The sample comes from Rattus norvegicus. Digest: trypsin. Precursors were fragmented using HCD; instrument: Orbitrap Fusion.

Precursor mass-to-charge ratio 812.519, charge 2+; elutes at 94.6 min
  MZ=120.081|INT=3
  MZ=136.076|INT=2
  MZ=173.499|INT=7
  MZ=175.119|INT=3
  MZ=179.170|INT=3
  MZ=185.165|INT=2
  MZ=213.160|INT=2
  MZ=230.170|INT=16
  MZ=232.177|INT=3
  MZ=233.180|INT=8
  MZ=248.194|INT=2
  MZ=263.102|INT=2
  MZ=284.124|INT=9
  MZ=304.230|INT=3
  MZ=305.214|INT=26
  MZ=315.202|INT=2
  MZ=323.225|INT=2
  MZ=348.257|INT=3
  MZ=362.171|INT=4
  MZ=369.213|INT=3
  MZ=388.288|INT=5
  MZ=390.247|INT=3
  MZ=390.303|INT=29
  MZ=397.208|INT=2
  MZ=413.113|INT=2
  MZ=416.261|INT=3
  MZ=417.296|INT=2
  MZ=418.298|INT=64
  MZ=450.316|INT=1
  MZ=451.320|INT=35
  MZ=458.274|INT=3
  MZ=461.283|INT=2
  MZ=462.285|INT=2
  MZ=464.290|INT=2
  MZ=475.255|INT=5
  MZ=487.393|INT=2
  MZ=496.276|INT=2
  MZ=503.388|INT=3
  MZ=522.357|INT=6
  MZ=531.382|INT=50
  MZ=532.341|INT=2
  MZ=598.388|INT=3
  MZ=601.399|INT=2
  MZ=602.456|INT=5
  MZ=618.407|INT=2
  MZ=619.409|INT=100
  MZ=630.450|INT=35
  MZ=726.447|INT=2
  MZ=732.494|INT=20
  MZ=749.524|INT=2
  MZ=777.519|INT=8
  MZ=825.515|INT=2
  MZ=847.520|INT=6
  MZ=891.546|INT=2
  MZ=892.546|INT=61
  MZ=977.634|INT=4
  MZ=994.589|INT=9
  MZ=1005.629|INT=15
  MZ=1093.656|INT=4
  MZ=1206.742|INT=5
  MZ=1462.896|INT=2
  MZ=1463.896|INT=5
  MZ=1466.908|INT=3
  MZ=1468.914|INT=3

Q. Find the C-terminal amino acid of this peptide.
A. Residue: lysine (K).

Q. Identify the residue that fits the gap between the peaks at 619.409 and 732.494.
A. The residue mass of leucine or isoleucine (L/I) is 113.084, which matches the gap of 113.085.

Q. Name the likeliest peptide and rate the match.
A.
  [TMTpro]-ILVFDIPAK[TMTpro]: 0.99

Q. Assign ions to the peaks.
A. 120.081 imm F, 185.165 internal-LV-CO, 213.160 internal-LV, 263.102 internal-FD, 305.214 cleaved tag, 362.171 internal-VFD, 390.303 a1, 397.208 internal-DIPA, 418.298 b1, 451.320 y1, 475.255 internal-LVFD, 503.388 a2, 522.357 y2, 531.382 b2, 601.399 y3-H2O, 602.456 a3, 619.409 y3, 630.450 b3, 732.494 y4, 749.524 a4, 777.519 b4, 847.520 y5, 892.546 b5, 977.634 a6, 994.589 y6, 1005.629 b6, 1093.656 y7, 1206.742 y8

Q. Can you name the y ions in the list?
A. y1, y2, y3, y4, y5, y6, y7 and y8.

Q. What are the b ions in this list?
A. b1, b2, b3, b4, b5 and b6.